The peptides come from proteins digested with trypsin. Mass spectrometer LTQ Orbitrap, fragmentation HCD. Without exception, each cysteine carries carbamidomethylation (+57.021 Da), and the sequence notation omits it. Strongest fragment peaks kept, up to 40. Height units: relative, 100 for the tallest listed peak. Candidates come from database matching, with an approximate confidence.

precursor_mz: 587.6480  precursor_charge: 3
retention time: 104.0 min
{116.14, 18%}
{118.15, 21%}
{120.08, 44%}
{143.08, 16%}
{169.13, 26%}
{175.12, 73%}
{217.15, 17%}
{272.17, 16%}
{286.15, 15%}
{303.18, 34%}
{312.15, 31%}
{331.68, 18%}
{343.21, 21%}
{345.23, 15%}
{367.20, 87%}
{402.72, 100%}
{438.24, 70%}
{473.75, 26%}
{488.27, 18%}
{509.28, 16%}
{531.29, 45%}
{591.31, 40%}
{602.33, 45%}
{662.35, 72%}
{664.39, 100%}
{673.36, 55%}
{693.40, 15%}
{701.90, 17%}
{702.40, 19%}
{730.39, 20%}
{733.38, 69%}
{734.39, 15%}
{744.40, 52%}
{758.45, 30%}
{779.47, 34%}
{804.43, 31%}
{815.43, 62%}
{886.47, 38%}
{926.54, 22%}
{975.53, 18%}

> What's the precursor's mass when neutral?
Subtract 1.00728 from the m/z and multiply the result by 3: 1759.922 Da.

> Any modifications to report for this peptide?
Yes, the following: dimethylation on the N-terminus.

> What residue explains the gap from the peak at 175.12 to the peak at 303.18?
The spacing of 128.06 matches glutamine (Q), whose residue mass is 128.06.

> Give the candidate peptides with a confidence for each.
(+28.03)-YGLSAAAAAAAAAAAVEQR
Match confidence: 0.90
Other candidates: nothing close

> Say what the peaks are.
{"internal-AA": 143.08, "y1": 175.12, "y2-NH3": 286.15, "y2": 303.18, "y4": 531.29, "b6": 591.31, "y5": 602.33, "b7": 662.35, "y6": 673.36, "y7": 744.40, "b9": 804.43, "y8": 815.43, "y9": 886.47}

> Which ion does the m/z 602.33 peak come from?
m/z 602.33 is y5: the last 5 residues (AVEQR), charge 1+.

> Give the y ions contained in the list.
y1, y2, y4, y5, y6, y7, y8 and y9.

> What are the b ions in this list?
b6, b7 and b9.